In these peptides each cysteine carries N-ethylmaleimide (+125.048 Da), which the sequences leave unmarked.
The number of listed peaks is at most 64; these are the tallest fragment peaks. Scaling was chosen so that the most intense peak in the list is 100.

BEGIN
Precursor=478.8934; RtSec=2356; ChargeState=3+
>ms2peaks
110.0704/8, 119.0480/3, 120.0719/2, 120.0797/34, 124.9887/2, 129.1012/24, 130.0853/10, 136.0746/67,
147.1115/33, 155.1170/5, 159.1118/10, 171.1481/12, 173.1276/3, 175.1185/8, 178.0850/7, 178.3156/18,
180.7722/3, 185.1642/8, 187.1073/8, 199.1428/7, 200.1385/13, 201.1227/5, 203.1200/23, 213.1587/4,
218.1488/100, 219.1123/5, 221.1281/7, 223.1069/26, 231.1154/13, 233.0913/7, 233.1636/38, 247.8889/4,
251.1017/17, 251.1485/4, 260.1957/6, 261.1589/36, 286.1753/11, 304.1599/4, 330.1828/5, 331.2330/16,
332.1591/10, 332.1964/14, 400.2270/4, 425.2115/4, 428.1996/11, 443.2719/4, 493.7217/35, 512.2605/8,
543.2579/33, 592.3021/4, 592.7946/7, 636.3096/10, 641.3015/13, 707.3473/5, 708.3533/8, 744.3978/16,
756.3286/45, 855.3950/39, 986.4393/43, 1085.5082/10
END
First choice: YSVVMVDEAHER (99%)
PTMs: none
Chemical formula: C61H95N17O21S
Theoretical neutral mass: 1433.6609 Da
Mass error: -1.8 ppm
Explained intensity: 52%
Backbone bonds with an ion: 10 of 11
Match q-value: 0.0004
Measured neutral mass: 1433.658 Da
Order not fixed by the main ion series: A9-H10
Explained peaks: 175.1185 y1 | 304.1599 y2 | 512.2605 y4 | 641.3015 y5 | 756.3286 y6 | 855.3950 y7 | 428.1996 y7²⁺ | 986.4393 y8 | 493.7217 y8²⁺ | 1085.5082 y9 | 543.2579 y9²⁺ | 592.7946 y10²⁺ | 636.3096 y11²⁺ | 251.1017 b2 | 233.0913 b2-H2O | 332.1591 b3-H2O | 223.1069 a2 | 159.1118 int SV-CO | 171.1481 int VV-CO | 187.1073 int SV | 199.1428 int VV | 203.1200 int VM-CO | 231.1154 int VM | 286.1753 int SVV | 330.1828 int VVM | 110.0704 H immonium | 136.0746 Y immonium

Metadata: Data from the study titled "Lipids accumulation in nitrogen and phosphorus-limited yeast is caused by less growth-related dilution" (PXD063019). Organisms in this study: Yarrowia lipolytica and Rhodotorula toruloides. Conditions of this sample: strain: IFO0880; material: cells; method: label-free data-dependent acquisition, Orbitrap Fusion Lumos. Proteins were proteolysed with trypsin. Note that fragmentation was by HCD.